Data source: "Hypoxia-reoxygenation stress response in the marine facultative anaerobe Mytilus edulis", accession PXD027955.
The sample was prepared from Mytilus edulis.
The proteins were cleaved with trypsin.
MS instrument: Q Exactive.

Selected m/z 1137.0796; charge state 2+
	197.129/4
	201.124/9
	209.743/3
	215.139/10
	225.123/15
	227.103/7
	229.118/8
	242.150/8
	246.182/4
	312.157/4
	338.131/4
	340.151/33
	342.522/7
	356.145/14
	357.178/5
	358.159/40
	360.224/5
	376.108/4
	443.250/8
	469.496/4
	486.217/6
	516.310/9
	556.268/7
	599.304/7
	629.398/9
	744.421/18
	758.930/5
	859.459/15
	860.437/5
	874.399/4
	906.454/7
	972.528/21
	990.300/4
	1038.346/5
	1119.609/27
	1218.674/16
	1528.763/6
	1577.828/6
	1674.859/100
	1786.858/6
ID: ELDLQPEETVFLDDLGVNVK
Reliability: 99%
Elemental formula: C101H161N23O36 | Measured neutral mass: 2272.145 Da | Residues whose order the peaks leave open: E1-D3, L4-Q5, E7-T9, G16-V17, V19-K20
Fragment ions:
internal-TV	201.124
a2	215.139
b2-H2O	225.123
internal-PE	227.103
internal-LD	229.118
internal-LQ	242.150
y2	246.182
b3-H2O	340.151
internal-PEE	356.145
internal-DLQ	357.178
b3	358.159
y3	360.224
y5	516.310
b5	599.304
y6	629.398
y7	744.421
y8	859.459
y9	972.528
y10	1119.609
y11	1218.674
y14	1577.828
y15	1674.859